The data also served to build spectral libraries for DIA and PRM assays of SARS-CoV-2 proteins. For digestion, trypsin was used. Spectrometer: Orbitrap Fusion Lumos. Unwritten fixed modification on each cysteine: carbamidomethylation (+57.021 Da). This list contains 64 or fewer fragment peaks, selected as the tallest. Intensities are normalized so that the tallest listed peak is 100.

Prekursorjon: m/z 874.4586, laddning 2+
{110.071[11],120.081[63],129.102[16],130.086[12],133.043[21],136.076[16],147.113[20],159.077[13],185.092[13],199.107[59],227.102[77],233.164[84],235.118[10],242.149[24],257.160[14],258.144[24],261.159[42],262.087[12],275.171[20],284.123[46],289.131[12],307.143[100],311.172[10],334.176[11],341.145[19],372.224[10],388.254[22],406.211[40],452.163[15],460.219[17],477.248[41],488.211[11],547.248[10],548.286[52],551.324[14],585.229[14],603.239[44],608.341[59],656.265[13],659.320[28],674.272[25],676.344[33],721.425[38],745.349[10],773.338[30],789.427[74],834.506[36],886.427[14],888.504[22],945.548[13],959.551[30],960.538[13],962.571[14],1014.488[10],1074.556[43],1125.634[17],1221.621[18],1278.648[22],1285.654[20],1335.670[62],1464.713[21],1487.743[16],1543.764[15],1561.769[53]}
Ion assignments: [(147.113, "y1+ +K"), (275.171, "y2+ +Q"), (388.254, "y3+ +L"), (551.324, "y4+ +Y"), (608.341, "y5+ +G"), (721.425, "y6+ +L"), (834.506, "y7+ +L"), (962.571, "y8+ +Q"), (1125.634, "y9+ +Y"), (1285.654, "y10+ +C"), (1487.743, "y12+ +TT"), (261.159, "b2+ +FL"), (129.102, "y1-H2O+"), (130.086, "y1-NH3+"), (257.160, "y2-H2O+"), (258.144, "y2-NH3+"), (945.548, "y8-NH3+"), (233.164, "a2+"), (334.176, "internal-LGY"), (452.163, "internal-CYQ"), (120.081, "imm F"), (133.043, "imm C(cam)"), (136.076, "imm Y")]
Leading candidate: FLTTCYQLLGYLQK
Confidence: firm
Modified residues: only the fixed ones | Elemental formula: C82H126N18O22S | Bond coverage: 11 of 13 | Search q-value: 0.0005 | Measured neutral mass: 1746.903 Da | Order not fixed by the main ion series: F1-L2